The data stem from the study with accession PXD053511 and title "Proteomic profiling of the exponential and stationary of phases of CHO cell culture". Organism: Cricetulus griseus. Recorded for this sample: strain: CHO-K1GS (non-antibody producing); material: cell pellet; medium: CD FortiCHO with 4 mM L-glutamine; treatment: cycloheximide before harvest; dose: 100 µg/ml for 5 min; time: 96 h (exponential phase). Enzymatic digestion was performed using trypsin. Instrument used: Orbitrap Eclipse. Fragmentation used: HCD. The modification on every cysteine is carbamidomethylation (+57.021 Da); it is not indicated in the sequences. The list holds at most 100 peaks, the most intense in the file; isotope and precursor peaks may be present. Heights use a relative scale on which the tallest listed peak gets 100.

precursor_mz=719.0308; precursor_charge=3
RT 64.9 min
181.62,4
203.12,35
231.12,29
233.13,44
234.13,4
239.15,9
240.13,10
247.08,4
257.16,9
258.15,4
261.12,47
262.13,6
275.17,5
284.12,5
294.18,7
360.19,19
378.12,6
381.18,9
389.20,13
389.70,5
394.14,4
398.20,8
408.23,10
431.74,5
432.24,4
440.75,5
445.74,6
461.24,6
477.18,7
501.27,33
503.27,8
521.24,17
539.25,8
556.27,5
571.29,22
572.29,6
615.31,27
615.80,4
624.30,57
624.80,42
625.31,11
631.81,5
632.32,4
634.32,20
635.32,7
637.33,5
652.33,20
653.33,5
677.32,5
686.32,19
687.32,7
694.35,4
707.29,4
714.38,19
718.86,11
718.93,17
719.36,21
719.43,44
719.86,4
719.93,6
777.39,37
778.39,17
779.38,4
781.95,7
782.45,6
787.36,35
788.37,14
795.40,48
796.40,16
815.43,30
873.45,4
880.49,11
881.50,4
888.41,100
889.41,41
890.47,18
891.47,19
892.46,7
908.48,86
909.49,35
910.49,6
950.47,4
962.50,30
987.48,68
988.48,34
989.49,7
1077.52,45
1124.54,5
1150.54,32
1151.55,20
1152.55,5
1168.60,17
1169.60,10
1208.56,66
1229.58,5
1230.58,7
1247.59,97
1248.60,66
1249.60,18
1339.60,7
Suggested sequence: KQPGPEGTIPYVTTDYNFK
Confidence: secure
Could also be: none
Modifications: none | Calculated monoisotopic mass: 2154.0633 Da | Mass error: +3.4 ppm | Matched intensity: 69% | Cleavages seen: 13 of 18 | Neutral mass: 2154.071 Da | Order taken from the database: K1-Q2, P3-E6, F18-K19
Annotated peaks: 888.41 (y7) | 1247.59 (y10) | 908.48 (b9) | 987.48 (y8) | 1248.60 (y10 iso1) | 624.30 (y10++) | 795.40 (b8) | 261.12 (PY internal) | 233.13 (PY-CO internal) | 624.80 (y10++ iso1) | 889.41 (y7 iso1) | 777.39 (b8-H2O) | 909.49 (b9 iso1) | 787.36 (y6) | 988.48 (y8 iso1) | 1150.54 (y9) | 571.29 (y4) | 1151.55 (y9 iso1) | 360.19 (PYV internal) | 891.47 (b9-NH3) | 686.32 (y5) | 1249.60 (y10 iso2) | 890.47 (b9-H2O) | 778.39 (b8-H2O iso1) | 1168.60 (b11) | 796.40 (b8 iso1) | 788.37 (y6 iso1) | 389.20 (b8-H2O++) | 880.49 (a9) | 625.31 (y10++ iso2) | 1169.60 (b11 iso1) | 408.23 (y3) | 240.13 (b2-NH3) | 381.18 (PGPE internal) | 239.15 (b2-H2O) | 257.16 (b2) | 503.27 (b10++) | 398.20 (b8++) | 539.25 (PGPEGT internal) | 687.32 (y5 iso1) | 989.49 (y8 iso2) | 294.18 (y2) | 892.46 (b9-NH3 iso1) | 1230.58 (y10-NH3) | 262.13 (PY internal iso1) | 445.74 (b9-H2O++) | 910.49 (b9 iso2) | 461.24 (PYVT internal) | 572.29 (y4 iso1) | 637.33 (b6) | 1229.58 (y10-H2O) | 389.70 (b8-H2O++ iso1) | 1152.55 (y9 iso2) | 677.32 (PYVTTD internal) | 284.12 (GPE internal) | 694.35 (b7) | 234.13 (PY-CO internal iso1) | 881.50 (a9 iso1)
Apparently also in the isolation window: VMMDFTVNPEQK, 2+, precursor 719.84. Ions: 231.12 (b2) | 275.17 (y2) | 477.18 (b4) | 501.27 (y4) | 615.31 (y5) | 714.38 (y6) | 815.43 (y7) | 962.50 (y8) | 1077.52 (y9) | 1208.56 (y10) | 1339.60 (y11)